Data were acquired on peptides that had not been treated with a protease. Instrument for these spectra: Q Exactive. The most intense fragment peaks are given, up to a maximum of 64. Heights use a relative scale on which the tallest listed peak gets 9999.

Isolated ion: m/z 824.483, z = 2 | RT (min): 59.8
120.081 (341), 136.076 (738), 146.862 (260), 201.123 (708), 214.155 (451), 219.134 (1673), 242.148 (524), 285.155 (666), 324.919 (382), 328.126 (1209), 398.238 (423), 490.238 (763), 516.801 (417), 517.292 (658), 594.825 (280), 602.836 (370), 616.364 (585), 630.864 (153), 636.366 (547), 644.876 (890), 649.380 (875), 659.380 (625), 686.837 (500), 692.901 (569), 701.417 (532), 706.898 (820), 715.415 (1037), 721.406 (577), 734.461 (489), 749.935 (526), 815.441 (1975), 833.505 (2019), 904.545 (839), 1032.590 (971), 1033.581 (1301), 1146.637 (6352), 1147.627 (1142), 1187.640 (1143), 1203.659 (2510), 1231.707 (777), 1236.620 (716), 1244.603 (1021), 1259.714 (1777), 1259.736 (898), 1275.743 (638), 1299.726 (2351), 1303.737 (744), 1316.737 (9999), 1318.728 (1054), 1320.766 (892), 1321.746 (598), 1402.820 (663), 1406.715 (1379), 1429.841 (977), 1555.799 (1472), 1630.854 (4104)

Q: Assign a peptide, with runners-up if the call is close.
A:
1. IPRGPQLAAQNLGISL	0.99

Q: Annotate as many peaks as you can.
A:
* 1316.737 = b13
* 1146.637 = b11
* 1299.726 = b13-NH3
* 833.505 = b8
* 1259.714 = b12
* 219.134 = y2
* 715.415 = b14(2+)
* 1429.841 = b14
* 1032.590 = b10
* 649.380 = b6
* 904.545 = b9
* 706.898 = b14-NH3(2+)
* 201.123 = y2-H2O
* 285.155 = int(NLG)
* 616.364 = y6
* 749.935 = b15-H2O(2+)
* 242.148 = int(QL)
* 214.155 = int(QL-CO)
* 398.238 = int(NLGI)
* 516.801 = b10(2+)